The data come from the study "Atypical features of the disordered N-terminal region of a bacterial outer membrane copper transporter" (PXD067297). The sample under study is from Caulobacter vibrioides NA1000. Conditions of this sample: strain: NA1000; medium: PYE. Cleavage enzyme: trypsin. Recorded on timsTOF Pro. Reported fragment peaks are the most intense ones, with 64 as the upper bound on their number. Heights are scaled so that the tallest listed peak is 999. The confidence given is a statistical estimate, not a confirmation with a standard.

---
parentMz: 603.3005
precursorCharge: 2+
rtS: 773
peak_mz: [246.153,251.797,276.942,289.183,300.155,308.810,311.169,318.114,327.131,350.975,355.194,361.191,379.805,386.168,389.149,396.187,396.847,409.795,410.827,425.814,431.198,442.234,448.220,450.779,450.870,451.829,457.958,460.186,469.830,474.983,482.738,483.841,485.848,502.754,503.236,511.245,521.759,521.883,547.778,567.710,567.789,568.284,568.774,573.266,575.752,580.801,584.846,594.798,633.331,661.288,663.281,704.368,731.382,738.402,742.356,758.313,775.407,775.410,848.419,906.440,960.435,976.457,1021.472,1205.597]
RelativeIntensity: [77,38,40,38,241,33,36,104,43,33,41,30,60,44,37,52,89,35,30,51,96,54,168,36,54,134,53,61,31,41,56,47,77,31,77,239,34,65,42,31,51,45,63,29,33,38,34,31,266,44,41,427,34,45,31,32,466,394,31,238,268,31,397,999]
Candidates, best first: {"AIDMAAK(cam)SDAR": "45%", "ALDMAAK(cam)SDAR": "45%"}
Measured neutral mass: 1204.586 Da
Fragment annotation for the first candidate:
- precursor, 1205.597
- y7, 775.407
- y6, 704.368
- y9, 1021.472
- b9, 960.435
- y5, 633.331
- b3, 300.155
- y9^2, 511.245
- y8, 906.440
- y4, 448.220
- int(DMA), 318.114
- b4, 431.198
- y2, 246.153
- y10^2, 567.789
- int(DMAA), 389.149
- precursor-NH3^2, 594.798
- b6, 573.266